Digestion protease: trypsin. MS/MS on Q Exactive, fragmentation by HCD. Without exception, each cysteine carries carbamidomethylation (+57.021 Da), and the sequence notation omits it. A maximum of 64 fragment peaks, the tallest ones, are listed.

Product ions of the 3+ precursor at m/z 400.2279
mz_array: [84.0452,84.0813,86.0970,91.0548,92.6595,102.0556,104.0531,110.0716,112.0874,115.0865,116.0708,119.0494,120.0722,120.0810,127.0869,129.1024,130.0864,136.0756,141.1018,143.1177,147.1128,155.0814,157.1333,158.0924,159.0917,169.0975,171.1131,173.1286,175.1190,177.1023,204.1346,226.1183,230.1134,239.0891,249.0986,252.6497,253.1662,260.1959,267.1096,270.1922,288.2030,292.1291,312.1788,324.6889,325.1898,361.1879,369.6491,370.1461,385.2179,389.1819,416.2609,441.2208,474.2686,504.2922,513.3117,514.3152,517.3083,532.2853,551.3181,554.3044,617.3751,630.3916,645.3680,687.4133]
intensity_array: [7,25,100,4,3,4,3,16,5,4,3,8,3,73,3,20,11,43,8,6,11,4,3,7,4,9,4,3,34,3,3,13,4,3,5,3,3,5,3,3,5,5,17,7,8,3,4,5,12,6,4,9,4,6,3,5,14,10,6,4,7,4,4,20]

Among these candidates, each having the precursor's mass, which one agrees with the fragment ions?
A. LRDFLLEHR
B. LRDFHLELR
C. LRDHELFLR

Answer: A
Matched fragment ions of the b and y series: 8 for A, 5 for B and 4 for C.

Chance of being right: 99%
Fragment assignments: 86.10: imm L/I; 120.08: imm F; 175.12: y1; 312.18: y2; 110.07: imm H; 385.22: b3; 532.29: b4; 441.22: y3; 325.19: y5-H2O²⁺; 84.05: imm E-H2O; 617.38: a5; 158.09: y1-NH3; 504.29: a4; 112.09: imm R-NH3; 249.10: int. EH-H2O; 102.06: imm E; 554.30: y4; 645.37: b5; 253.17: b2-NH3; 267.11: int. EH; 270.19: b2; 127.09: b2-NH3²⁺
Further peaks fit a co-eluting peptide: LGITQLR/2 at m/z 400.75, with 171.11: b2; 288.20: y2; 416.26: y3; 517.31: y4; 630.39: y5; 687.41: y6